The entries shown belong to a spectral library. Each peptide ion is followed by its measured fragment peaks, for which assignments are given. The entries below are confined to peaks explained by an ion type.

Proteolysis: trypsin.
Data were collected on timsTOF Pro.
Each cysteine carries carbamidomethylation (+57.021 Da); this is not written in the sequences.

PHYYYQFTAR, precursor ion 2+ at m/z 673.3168
235.118, 29 (b_2)
561.236, 12 (b_4)
577.270, 10 (b_9-H2O++)
622.331, 14 (y_5)
624.796, 28 (y_9++)
785.380, 30 (y_6)
852.349, 14 (b_6)
948.448, 75 (y_7)
1094.477, 11 (y_8-NH3)
1111.507, 97 (y_8)
1112.512, 100 (y_8 13C)
How sure: 0.99

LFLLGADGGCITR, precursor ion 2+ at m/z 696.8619
233.163, 16 (a_2)
261.157, 17 (b_2)
356.230, 10 (b_3-H2O)
374.240, 20 (b_3)
432.185, 6 (int GCIT)
487.316, 7 (b_4)
510.240, 13 (y_10++)
566.782, 9 (y_11++)
606.298, 7 (y_5)
640.317, 7 (y_12++)
663.322, 10 (y_6)
778.343, 48 (y_7)
787.420, 6 (b_8)
849.380, 41 (y_8)
906.403, 100 (y_9)
1019.484, 65 (y_10)
1132.563, 22 (y_11)
How sure: 0.99